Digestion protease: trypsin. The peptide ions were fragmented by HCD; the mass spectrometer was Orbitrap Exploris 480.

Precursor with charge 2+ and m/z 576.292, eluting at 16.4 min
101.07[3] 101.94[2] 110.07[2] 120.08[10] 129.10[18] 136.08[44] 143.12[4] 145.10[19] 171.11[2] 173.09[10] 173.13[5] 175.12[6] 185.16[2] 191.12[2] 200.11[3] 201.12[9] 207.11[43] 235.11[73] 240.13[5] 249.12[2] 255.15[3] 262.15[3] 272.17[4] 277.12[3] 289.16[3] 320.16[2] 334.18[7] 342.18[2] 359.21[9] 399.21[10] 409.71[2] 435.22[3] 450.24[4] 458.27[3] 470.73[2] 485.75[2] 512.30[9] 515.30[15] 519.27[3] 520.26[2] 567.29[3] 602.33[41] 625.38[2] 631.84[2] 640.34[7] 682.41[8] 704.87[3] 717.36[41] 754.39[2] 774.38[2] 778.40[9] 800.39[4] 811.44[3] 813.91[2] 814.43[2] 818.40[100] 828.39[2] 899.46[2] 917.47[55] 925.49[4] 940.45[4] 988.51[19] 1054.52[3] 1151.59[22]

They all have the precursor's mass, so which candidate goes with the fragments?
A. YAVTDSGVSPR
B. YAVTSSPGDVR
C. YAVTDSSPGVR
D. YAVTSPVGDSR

Choice A, YAVTDSGVSPR. The b and y ion matches total 14 for A, 9 for B, 11 for C and 10 for D.

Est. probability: 0.99
Peak labels:
136.08	imm Y
143.12	int. AV-CO
171.11	int. AV
173.13	int. VT-CO
175.12	y1
201.12	int. VT
207.11	a2
235.11	b2
255.15	y2-NH3
272.17	y2
334.18	b3
342.18	y3-NH3
359.21	y3
409.71	y8++
435.22	b4
450.24	y9-H2O++
458.27	y4
485.75	y10-H2O++
515.30	y5
602.33	y6
717.36	y7
800.39	y8-H2O
818.40	y8
899.46	y9-H2O
917.47	y9
988.51	y10